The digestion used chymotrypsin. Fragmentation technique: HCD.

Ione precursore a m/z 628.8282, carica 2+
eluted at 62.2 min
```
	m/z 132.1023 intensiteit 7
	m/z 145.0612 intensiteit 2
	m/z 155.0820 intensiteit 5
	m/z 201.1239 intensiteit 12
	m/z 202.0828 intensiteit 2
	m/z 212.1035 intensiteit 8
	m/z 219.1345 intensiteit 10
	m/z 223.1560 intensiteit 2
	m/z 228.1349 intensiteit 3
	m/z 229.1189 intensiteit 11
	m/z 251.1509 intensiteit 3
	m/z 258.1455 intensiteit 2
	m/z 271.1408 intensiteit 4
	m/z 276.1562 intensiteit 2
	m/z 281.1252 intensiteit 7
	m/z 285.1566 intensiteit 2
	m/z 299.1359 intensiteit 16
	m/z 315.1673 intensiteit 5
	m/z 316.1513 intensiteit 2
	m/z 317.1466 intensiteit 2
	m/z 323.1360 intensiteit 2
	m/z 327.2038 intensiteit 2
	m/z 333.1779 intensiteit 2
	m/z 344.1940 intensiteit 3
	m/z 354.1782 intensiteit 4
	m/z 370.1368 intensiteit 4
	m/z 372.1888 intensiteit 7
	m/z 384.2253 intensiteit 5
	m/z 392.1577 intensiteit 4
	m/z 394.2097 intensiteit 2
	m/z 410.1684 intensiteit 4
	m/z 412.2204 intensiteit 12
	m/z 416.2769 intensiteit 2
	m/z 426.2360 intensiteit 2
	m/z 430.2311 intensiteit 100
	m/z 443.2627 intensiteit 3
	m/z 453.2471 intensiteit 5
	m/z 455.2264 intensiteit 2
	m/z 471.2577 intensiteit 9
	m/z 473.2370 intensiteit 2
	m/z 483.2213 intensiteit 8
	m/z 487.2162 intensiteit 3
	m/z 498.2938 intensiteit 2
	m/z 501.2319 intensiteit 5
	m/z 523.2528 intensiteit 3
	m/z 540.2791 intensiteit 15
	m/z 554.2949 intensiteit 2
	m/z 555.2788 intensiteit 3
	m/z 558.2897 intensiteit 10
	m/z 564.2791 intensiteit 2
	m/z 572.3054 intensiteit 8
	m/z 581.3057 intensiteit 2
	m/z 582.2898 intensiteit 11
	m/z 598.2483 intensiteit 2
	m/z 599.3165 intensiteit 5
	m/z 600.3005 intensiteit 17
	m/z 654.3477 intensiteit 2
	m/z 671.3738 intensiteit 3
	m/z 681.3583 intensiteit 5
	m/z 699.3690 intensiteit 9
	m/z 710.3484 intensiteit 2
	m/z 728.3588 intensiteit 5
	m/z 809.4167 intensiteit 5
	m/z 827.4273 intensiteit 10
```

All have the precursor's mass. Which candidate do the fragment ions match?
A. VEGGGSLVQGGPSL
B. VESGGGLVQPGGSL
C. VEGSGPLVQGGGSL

B, which is VESGGGLVQPGGSL. Per candidate, the matched b and y ions number 9 for A, 12 for B and 5 for C.

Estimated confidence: 99%
Assignments:
y1 132.1023
internal-SG 145.0612
internal-PG 155.0820
a2 201.1239
internal-SGG 202.0828
internal-PGG 212.1035
y2 219.1345
internal-VQ 228.1349
b2 229.1189
y3-H2O 258.1455
y3 276.1562
internal-GGGL 285.1566
internal-PGGS 299.1359
y4-H2O 315.1673
b3 316.1513
internal-GGLV 327.2038
y4 333.1779
y5-H2O 412.2204
y5 430.2311
b6 487.2162
y6-H2O 540.2791
y6 558.2897
a7 572.3054
b7-H2O 582.2898
b7 600.3005
a8 671.3738
b8-H2O 681.3583
b8 699.3690
b9-H2O 809.4167
b9 827.4273